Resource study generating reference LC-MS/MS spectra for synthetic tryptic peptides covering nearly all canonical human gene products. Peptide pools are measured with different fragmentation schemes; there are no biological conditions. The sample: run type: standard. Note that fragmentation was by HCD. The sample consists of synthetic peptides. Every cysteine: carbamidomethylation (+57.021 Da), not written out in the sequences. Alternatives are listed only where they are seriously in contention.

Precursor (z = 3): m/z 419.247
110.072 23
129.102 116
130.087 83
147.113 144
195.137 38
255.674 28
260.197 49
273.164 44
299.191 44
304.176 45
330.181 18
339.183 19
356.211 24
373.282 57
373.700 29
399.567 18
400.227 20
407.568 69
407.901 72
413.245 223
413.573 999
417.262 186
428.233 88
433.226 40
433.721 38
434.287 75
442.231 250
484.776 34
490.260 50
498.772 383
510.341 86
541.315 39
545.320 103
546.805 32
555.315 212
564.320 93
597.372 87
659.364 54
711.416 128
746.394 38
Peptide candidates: {"RFIQNSHLIK": "99%"}
Monoisotopic mass: 1254.7197 Da
Neutral mass: 1254.719 Da
Matched peaks: 110.072 is imm H, 129.102 is y1-H2O, 130.087 is y1-NH3, 147.113 is y1, 255.674 is y4^2+, 260.197 is y2, 273.164 is b4^2+, 299.191 is y5^2+, 304.176 is b2, 356.211 is y6^2+, 373.282 is y3, 373.700 is b6^2+, 413.245 is precursor-H2O^3+, 413.573 is precursor-NH3^3+, 417.262 is b3, 433.226 is b7-H2O^2+, 433.721 is b7-NH3^2+, 442.231 is b7^2+, 490.260 is b8-NH3^2+, 498.772 is b8^2+, 510.341 is y4, 541.315 is y9-H2O^2+, 545.320 is b4, 546.805 is b9-NH3^2+, 555.315 is b9^2+, 597.372 is y5, 659.364 is b5, 711.416 is y6, 746.394 is b6